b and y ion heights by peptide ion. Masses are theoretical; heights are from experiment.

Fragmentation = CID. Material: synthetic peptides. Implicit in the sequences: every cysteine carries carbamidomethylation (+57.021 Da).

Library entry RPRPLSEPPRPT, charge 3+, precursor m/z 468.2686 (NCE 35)
187.11  1 y3(2+);
205.63  3 b3(2+);
217.12  9 y2;
235.64  1 y4(2+);
254.16  6 b2;
284.17  10 y5(2+);
310.70  2 b5(2+);
354.22  8 b6(2+);
373.22  2 y3;
392.20  1 y7(2+);
410.26  13 b3;
418.74  100 b7(2+);
448.75  35 y8(2+);
470.27  1 y4;
497.27  2 y9(2+);
507.32  2 b4;
515.79  3 b9(2+);
567.32  73 y5;
575.32  5 y10(2+);
593.84  7 b10(2+);
620.40  1 b5;
623.85  43 y11(2+);
642.37  2 b11(2+);
696.37  3 y6;
707.43  1 b6;
783.40  4 y7;
836.47  1 b7;
896.48  1 y8;
933.53  1 b8;
993.54  3 y9;
1030.58  1 b9;
1149.64  1 y10

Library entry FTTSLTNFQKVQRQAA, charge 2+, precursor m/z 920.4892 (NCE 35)
289.15  2 y3;
350.17  2 b3;
437.20  3 b4;
445.25  34 y4;
538.30  4 y9(2+);
550.29  5 b5;
573.31  83 y5;
595.33  6 y10(2+);
634.34  4 b11(2+);
645.85  26 y11(2+);
651.33  6 b6;
672.38  96 y6;
698.37  2 b12(2+);
702.39  22 y12(2+);
745.91  28 y13(2+);
765.38  8 b7;
776.42  59 b13(2+);
796.43  77 y14(2+);
800.47  79 y7;
840.45  65 b14(2+);
846.96  18 y15(2+);
875.97  99 b15(2+);
912.45  29 b8;
928.53  41 y8;
1040.50  11 b9;
1075.60  60 y9;
1168.60  11 b10;
1189.64  74 y10;
1267.67  47 b11;
1290.69  100 y11;
1395.73  19 b12;
1403.78  13 y12;
1490.81  8 y13;
1551.83  6 b13;
1591.86  5 y14;
1692.90  1 y15

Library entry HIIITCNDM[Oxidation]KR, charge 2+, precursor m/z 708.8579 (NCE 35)
251.15  42 b2;
303.21  1 y2;
340.16  1 y5(2+);
364.23  23 b3;
420.18  1 y6(2+);
426.72  1 b7(2+);
450.25  13 y3;
470.70  2 y7(2+);
477.32  16 b4;
484.24  1 b8(2+);
527.24  3 y8(2+);
565.28  4 y4;
578.37  5 b5;
583.79  25 y9(2+);
640.33  36 y10(2+);
679.32  13 y5;
738.40  2 b6;
839.35  18 y6;
852.44  2 b7;
940.40  49 y7;
967.47  11 b8;
1053.48  48 y8;
1114.50  1 b9;
1166.57  100 y9;
1242.60  12 b10;
1279.65  5 y10

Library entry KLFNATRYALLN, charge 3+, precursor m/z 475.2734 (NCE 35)
133.06  1 y1;
195.13  1 b3(2+);
242.19  1 b2;
246.14  2 y2;
252.15  1 b4(2+);
287.67  1 b5(2+);
338.19  1 b6(2+);
359.23  1 y3;
375.22  1 y6(2+);
389.25  1 b3;
416.25  1 b7(2+);
425.74  1 y7(2+);
430.27  1 y4;
461.26  1 y8(2+);
497.78  1 b8(2+);
503.30  1 b4;
518.28  1 y9(2+);
533.30  3 b9(2+);
574.33  1 b5;
589.84  12 b10(2+);
593.33  1 y5;
646.38  100 b11(2+);
675.38  1 b6;
749.43  1 y6;
831.48  1 b7;
850.48  1 y7;
994.55  1 b8;
1035.56  1 y9;
1065.58  1 b9;
1178.67  1 b10

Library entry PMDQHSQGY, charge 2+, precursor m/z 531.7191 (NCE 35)
182.08  16 y1;
229.10  27 b2;
239.10  24 y2;
296.13  1 y5(2+);
305.13  9 b5(2+);
344.13  52 b3;
360.16  1 y6(2+);
367.16  21 y3;
412.67  100 b7(2+);
417.67  3 y7(2+);
441.18  87 b8(2+);
454.19  30 y4;
472.19  25 b4;
483.19  4 y8(2+);
591.25  40 y5;
609.24  93 b5;
696.28  33 b6;
719.31  19 y6;
824.34  37 b7;
834.34  95 y7;
881.36  14 b8;
965.38  33 y8

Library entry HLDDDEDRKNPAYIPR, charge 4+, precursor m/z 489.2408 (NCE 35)
175.12  2 y1;
193.13  1 y3(2+);
251.15  6 b2;
272.17  10 y2;
274.66  1 y4(2+);
310.18  1 y5(2+);
320.19  1 y8(3+);
358.71  17 y6(2+);
363.14  1 b6(2+);
366.18  2 b3;
372.22  9 y9(3+);
375.50  1 b9(3+);
385.26  13 y3;
410.56  19 y10(3+);
413.52  2 b10(3+);
415.73  2 y7(2+);
420.65  1 b7(2+);
445.87  5 b11(3+);
453.58  26 y11(3+);
469.55  92 b12(3+);
479.78  2 y8(2+);
481.20  9 b4;
498.70  2 b8(2+);
523.90  16 b13(3+);
530.26  6 y13(3+);
548.32  100 y4;
557.83  2 y9(2+);
561.60  6 b14(3+);
562.75  8 b9(2+);
568.60  16 y14(3+);
593.95  1 b15(3+);
596.23  15 b5;
606.30  20 y15(3+);
615.34  3 y10(2+);
619.36  14 y5;
619.77  14 b10(2+);
668.30  1 b11(2+);
703.82  3 b12(2+);
716.41  6 y6;
725.27  7 b6;
737.38  2 y12(2+);
785.35  2 b13(2+);
794.89  1 y13(2+);
830.45  1 y7;
840.30  3 b7;
890.42  1 b15(2+);
958.55  1 y8;
996.40  1 b8;
1124.50  1 b9;
1335.59  1 b11

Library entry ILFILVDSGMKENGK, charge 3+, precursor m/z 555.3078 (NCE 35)
204.13  1 y2;
224.11  1 y4(2+);
227.18  7 b2;
288.16  1 y5(2+);
318.18  1 y3;
353.68  1 y6(2+);
374.24  3 b3;
382.19  1 y7(2+);
425.71  1 y8(2+);
447.22  1 y4;
483.22  1 y9(2+);
487.33  2 b4;
532.76  8 y10(2+);
575.31  1 y5;
589.30  7 y11(2+);
600.41  2 b5;
609.35  1 b11(2+);
645.84  7 y12(2+);
673.87  1 b12(2+);
699.48  1 b6;
706.36  1 y6;
719.37  100 y13(2+);
759.41  1 b14(2+);
763.38  1 y7;
775.92  6 y14(2+);
814.51  1 b7;
850.41  1 y8;
901.54  1 b8;
958.56  1 b9;
965.44  1 y9;
1064.50  1 y10;
1089.60  1 b10;
1177.59  1 y11

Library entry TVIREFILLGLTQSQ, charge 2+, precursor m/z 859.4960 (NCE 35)
314.21  1 b3;
362.17  4 y3;
430.26  1 b7(2+);
463.21  13 y4;
470.31  4 b4;
543.34  1 b9(2+);
571.85  2 b10(2+);
576.30  4 y5;
599.35  3 b5;
628.39  2 b11(2+);
633.32  51 y6;
678.92  2 b12(2+);
702.90  1 y12(2+);
742.95  1 b13(2+);
746.40  47 y7;
746.42  47 b6;
759.44  7 y13(2+);
786.46  16 b14(2+);
859.49  1 y8;
859.50  1 b7;
972.57  39 y9;
972.59  39 b8;
1085.67  100 b9;
1119.64  1 y10;
1142.69  9 b10;
1248.68  1 y11;
1255.78  30 b11;
1356.82  9 b12;
1404.78  1 y12;
1484.88  8 b13;
1517.87  1 y13;
1571.92  2 b14

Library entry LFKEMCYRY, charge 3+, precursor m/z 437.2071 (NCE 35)
169.59  1 y2(2+);
182.08  1 y1;
195.13  1 b3(2+);
251.13  1 y3(2+);
259.65  1 b4(2+);
261.16  6 b2;
325.17  1 b5(2+);
331.14  1 y4(2+);
338.18  2 y2;
389.25  1 b3;
396.66  1 y5(2+);
405.19  3 b6(2+);
461.18  1 y6(2+);
486.72  1 b7(2+);
501.25  8 y3;
518.30  1 b4;
525.23  100 y7(2+);
564.77  2 b8(2+);
649.34  1 b5;
661.28  4 y4;
792.32  1 y5;
809.37  1 b6;
921.36  2 y6;
1049.45  1 y7